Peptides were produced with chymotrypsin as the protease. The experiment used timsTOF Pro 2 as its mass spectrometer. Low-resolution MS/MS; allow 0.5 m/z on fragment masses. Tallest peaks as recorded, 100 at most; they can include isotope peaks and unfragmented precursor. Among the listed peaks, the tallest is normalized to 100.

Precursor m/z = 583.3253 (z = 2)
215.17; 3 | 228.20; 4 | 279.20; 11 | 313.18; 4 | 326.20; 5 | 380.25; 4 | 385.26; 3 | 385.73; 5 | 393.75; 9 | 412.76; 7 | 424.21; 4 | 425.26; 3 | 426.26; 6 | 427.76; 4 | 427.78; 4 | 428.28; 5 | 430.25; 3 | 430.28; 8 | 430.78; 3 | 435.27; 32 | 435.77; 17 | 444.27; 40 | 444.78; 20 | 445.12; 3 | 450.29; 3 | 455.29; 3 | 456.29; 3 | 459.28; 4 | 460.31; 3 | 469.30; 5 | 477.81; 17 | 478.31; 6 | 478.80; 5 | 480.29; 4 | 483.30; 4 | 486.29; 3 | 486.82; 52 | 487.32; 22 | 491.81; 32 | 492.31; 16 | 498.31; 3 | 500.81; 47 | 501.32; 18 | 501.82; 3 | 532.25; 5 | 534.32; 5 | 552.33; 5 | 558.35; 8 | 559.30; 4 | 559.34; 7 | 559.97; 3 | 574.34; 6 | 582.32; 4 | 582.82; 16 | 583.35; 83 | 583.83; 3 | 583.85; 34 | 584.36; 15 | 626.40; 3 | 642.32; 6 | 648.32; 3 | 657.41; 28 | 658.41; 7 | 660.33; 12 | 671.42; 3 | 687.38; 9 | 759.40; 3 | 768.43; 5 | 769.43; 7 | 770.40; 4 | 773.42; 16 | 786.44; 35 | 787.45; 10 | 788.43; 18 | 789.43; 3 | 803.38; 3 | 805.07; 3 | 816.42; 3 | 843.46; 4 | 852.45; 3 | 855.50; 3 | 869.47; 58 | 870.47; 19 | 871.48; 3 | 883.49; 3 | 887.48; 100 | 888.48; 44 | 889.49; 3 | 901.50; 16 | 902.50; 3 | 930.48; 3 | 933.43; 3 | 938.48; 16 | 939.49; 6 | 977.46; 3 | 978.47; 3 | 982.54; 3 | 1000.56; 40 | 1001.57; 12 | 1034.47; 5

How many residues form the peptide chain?
Residue count: 10.

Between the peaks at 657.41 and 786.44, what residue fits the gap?
The residue matching the gap of 129.03 is glutamate (E), residue mass 129.04.

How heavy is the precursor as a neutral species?
(m/z − 1.00728) × 2 = 1164.636 Da.

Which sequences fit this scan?
VKKSDVETIF [99%]

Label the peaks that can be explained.
228.20 [b2], 279.20 [y2], 380.25 [y3], 393.75 [b7^2], 426.26 [b4-17], 444.27 [b8^2], 500.81 [b9^2], 558.35 [b5], 559.30 [b5 iso1], 657.41 [b6], 658.41 [b6 iso1], 768.43 [b7-18], 769.43 [b7-17], 770.40 [b7-17 iso1], 786.44 [b7], 787.45 [b7 iso1], 869.47 [b8-18], 887.48 [b8], 888.48 [b8 iso1], 938.48 [y8], 939.49 [y8 iso1], 982.54 [b9-18], 1000.56 [b9], 1001.57 [b9 iso1]

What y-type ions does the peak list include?
y2, y3 and y8.

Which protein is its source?
RNA-binding protein Raly (RALY, Q9UKM9), residues 33 to 42.

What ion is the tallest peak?
What appears at m/z 887.48 is b8, namely the first 8 residues (VKKSDVET), charge 1+.